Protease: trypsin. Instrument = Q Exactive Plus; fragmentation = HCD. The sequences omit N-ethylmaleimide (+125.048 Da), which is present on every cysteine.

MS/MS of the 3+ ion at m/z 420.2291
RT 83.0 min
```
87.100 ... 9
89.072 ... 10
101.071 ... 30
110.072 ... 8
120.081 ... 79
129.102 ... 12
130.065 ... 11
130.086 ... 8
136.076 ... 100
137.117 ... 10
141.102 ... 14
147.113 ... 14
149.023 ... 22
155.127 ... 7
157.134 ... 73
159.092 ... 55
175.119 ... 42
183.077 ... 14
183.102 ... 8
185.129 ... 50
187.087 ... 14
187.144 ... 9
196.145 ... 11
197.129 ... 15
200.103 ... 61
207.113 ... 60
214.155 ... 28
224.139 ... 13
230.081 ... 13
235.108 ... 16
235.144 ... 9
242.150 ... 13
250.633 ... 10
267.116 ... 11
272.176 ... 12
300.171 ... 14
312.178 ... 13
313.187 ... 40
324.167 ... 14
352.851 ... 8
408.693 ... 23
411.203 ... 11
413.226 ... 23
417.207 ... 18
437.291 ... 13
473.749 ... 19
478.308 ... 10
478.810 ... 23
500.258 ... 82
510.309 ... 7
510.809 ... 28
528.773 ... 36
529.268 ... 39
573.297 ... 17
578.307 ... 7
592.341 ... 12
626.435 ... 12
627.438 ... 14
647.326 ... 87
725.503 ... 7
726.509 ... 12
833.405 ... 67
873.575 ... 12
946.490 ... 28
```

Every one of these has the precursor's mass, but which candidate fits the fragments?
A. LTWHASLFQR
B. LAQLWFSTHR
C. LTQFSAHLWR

Option B, LAQLWFSTHR.

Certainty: near certain
Fragment annotation: [(101.07, "Q immonium"), (110.07, "H immonium"), (120.08, "F immonium"), (157.13, "a2"), (159.09, "W immonium"), (175.12, "y1"), (185.13, "b2"), (200.10, "internal AQ"), (207.11, "internal FS-CO"), (214.16, "internal QL-CO"), (235.11, "internal FS"), (242.15, "internal QL"), (250.63, "y4++"), (272.18, "internal LW-CO"), (300.17, "internal LW"), (312.18, "y2"), (313.19, "b3"), (324.17, "y5++"), (408.69, "y6-NH3++"), (413.23, "y3"), (417.21, "y6++"), (473.75, "y7++"), (500.26, "y4"), (528.77, "y8-H2O++"), (529.27, "y8-NH3++"), (573.30, "y9++"), (647.33, "y5"), (833.41, "y6"), (946.49, "y7")]